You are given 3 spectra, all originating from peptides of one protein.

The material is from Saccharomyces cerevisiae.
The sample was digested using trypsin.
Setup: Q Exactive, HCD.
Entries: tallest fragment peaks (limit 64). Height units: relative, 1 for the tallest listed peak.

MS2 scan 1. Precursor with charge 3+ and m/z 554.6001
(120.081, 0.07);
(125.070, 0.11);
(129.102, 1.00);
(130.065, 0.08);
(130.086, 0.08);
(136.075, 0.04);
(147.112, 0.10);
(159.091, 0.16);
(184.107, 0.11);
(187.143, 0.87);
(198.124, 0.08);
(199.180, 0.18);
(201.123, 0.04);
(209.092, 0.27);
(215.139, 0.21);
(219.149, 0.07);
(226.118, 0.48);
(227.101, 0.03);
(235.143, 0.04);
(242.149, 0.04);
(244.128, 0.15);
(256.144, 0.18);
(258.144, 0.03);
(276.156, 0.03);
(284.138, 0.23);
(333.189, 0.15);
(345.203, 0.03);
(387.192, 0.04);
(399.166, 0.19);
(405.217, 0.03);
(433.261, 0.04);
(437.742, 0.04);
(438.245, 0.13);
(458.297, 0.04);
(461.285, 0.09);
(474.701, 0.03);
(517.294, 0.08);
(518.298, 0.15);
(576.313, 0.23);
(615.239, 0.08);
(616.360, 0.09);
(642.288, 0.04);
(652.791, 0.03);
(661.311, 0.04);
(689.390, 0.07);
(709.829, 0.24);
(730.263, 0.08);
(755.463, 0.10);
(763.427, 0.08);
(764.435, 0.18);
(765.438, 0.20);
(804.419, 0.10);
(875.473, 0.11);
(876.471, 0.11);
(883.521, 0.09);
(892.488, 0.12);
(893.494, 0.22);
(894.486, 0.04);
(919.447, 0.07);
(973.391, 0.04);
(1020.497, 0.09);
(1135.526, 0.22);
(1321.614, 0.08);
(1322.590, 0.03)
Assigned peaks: 147.112 = y1 +K, 333.189 = y2 +W, 461.285 = y3 +K, 576.313 = y4 +D, 689.390 = y5 +I, 345.203 = y5^2+, 804.419 = y6 +D, 919.447 = y7 +D, 1020.497 = y8 +T, 1135.526 = y9 +D, 1321.614 = y10 +W, 661.311 = y10^2+, 709.829 = y11^2+ +P, 244.128 = b2 +DK, 642.288 = b5 +PWD, 973.391 = b8 +TDD, 129.102 = y1-H2O, 130.086 = y1-NH3, 652.791 = y10-NH3^2+, 226.118 = b2-H2O, 227.101 = b2-NH3, 399.166 = internal PWD, 615.239 = internal PWDTD, 730.263 = internal PWDTDD, 159.091 = immonium W
Candidate: DKPWDTDDIDKWK (confidence 99%)

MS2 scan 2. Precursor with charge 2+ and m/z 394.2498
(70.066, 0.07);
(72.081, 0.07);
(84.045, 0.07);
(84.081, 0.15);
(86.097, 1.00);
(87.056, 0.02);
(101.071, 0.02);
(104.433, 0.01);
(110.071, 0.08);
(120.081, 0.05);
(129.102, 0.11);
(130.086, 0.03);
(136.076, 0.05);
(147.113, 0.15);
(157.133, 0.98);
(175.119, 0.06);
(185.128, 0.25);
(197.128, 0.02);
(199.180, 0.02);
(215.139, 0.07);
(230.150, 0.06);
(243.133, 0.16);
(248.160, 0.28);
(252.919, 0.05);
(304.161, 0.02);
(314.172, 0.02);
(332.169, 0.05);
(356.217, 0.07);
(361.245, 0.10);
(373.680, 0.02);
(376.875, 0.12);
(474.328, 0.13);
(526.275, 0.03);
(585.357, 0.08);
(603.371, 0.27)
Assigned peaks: 147.113 = y1 +K, 248.160 = y2 +T, 361.245 = y3 +L, 474.328 = y4 +L, 603.371 = y5 +E, 185.128 = b2 +AL, 314.172 = b3 +E, 129.102 = y1-H2O, 130.086 = y1-NH3, 230.150 = y2-H2O, 585.357 = y5-H2O, 157.133 = a2, 197.128 = internal LT-H2O, 215.139 = internal LT, 243.133 = internal LE, 356.217 = internal LEL, 84.045 = immonium E-H2O, 84.081 = immonium K-NH3, 86.097 = immonium L/I
Candidate: ALELLTK (confidence 99%)

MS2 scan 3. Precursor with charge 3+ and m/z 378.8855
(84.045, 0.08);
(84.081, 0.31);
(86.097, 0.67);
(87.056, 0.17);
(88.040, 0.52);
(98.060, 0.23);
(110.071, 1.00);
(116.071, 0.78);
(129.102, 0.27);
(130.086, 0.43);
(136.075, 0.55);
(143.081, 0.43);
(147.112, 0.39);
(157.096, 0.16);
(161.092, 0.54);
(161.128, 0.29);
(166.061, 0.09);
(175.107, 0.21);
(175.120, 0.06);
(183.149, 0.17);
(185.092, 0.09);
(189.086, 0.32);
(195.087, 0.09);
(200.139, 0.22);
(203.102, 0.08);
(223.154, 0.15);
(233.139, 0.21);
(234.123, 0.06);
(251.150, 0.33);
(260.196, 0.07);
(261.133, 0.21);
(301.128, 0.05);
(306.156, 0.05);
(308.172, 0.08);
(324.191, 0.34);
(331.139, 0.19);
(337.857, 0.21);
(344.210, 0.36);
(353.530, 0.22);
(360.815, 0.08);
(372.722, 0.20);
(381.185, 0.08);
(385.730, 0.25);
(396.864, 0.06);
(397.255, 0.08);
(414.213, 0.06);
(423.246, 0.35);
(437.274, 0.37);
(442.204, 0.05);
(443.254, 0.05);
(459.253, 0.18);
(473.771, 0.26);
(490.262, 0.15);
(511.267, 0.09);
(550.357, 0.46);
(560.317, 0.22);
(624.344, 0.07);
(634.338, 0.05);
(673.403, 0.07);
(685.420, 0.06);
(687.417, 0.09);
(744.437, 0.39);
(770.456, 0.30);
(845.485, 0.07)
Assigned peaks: 147.112 = y1 +K, 260.196 = y2 +I, 397.255 = y3 +H, 560.317 = y4 +Y, 673.403 = y5 +I, 770.456 = y6 +P, 385.730 = y6^2+, 129.102 = y1-H2O, 130.086 = y1-NH3, 87.056 = a1, 200.139 = a2, 414.213 = internal IYH, 511.267 = internal HPIY, 84.081 = immonium K-NH3, 86.097 = immonium L/I, 110.071 = immonium H, 136.075 = immonium Y
Candidate: NIHPIYHIK (confidence 99%)

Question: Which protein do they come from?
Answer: KRR1 small subunit processome component (KRR1, P25586).

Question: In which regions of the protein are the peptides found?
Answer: DKPWDTDDIDKWK (8-20), ALELLTK (155-161), NIHPIYHIK (193-201).

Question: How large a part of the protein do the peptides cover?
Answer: 9%, that is 29 of 316 residues.